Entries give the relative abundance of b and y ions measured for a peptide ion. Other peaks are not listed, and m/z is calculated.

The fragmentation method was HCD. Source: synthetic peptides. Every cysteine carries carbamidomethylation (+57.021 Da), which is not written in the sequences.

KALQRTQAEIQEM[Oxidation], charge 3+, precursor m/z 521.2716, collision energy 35
166.053/1.00 (y1)
200.139/0.04 (b2)
295.096/0.13 (y2)
313.223/0.02 (b3)
413.748/0.04 (b7(2+))
449.267/0.08 (b8(2+))
513.788/0.63 (b9(2+))
570.330/0.31 (b10(2+))
634.359/0.18 (b11(2+))
698.881/0.07 (b12(2+))
826.489/0.02 (b7)
897.526/0.02 (b8)
1026.569/0.07 (b9)
1139.653/0.04 (b10)

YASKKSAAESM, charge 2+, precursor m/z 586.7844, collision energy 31
150.058/0.47 (y1)
235.108/0.61 (b2)
237.090/1.00 (y2)
322.140/0.09 (b3)
366.133/0.06 (y3)
404.222/0.04 (b8(2+))
426.218/0.02 (y8(2+))
437.170/0.03 (y4)
450.235/0.04 (b4)
468.743/0.29 (b9(2+))
469.734/0.39 (y9(2+))
505.253/0.32 (y10(2+))
512.259/0.46 (b10(2+))
665.362/0.05 (b6)
723.334/0.14 (y7)
736.399/0.07 (b7)
807.436/0.21 (b8)
851.429/0.10 (y8)
936.479/0.45 (b9)
938.461/0.45 (y9)
1009.498/0.08 (y10)
1023.511/0.12 (b10)

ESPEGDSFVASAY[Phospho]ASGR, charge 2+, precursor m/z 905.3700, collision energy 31
175.119/0.05 (y1)
217.082/0.01 (b2)
232.140/0.03 (y2)
314.135/0.02 (b3)
319.172/0.08 (y3)
390.210/0.11 (y4)
500.199/0.02 (b5)
615.226/0.12 (b6)
633.239/0.19 (y5)
704.276/0.19 (y6)
791.308/0.69 (y7)
797.333/0.79 (y15(2+))
849.326/0.02 (b8)
862.345/1.00 (y8)
948.395/0.02 (b9)
961.414/0.63 (y9)
1108.482/0.26 (y10)
1195.514/0.29 (y11)
1310.541/0.09 (y12)
1367.563/0.26 (y13)
1496.605/0.02 (y14)
1593.658/0.02 (y15)

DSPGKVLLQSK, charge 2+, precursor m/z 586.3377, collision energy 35
147.113/0.10 (y1)
203.066/0.07 (b2)
234.145/0.26 (y2)
357.140/0.01 (b4)
362.203/0.10 (y3)
408.271/0.04 (y7(2+))
436.782/0.07 (y8(2+))
475.287/0.15 (y4)
485.308/1.00 (y9(2+))
528.824/0.19 (y10(2+))
584.304/0.04 (b6)
588.372/0.21 (y5)
687.440/0.26 (y6)
697.388/0.03 (b7)
810.472/0.02 (b8)
815.535/0.07 (y7)
872.556/0.19 (y8)
969.609/0.12 (y9)